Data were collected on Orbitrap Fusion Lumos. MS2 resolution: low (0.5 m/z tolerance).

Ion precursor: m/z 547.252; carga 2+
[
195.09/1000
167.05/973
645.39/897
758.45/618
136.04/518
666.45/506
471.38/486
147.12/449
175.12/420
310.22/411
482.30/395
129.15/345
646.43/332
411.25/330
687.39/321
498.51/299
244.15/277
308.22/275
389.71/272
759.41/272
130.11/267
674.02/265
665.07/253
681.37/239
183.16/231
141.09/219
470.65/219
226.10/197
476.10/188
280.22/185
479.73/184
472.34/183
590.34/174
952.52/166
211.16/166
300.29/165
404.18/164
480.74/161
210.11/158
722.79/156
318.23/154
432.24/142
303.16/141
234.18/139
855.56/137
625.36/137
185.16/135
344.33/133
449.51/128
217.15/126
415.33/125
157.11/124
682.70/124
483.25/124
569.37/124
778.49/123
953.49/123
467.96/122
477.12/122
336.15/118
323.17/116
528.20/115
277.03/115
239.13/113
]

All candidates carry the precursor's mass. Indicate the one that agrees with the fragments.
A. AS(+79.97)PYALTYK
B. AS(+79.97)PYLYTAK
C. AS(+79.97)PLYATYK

AS(+79.97)PLYATYK, option C. b and y ions matched in the spectrum: 7 for A, 6 for B and 11 for C.

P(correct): 99%
Fragment assignments:
- y1-H2O, 129.15
- immonium Y, 136.04
- b2-H3PO4, 141.09
- y1, 147.12
- a2, 211.16
- b2, 239.13
- a3, 308.22
- y2, 310.22
- y5 2+, 323.17
- b3, 336.15
- y3, 411.25
- y4, 482.30
- y4 13C, 483.25
- p-H3PO4 2+, 498.51
- y5, 645.39
- y5 13C, 646.43
- y6, 758.45
- y6 13C, 759.41
- y7, 855.56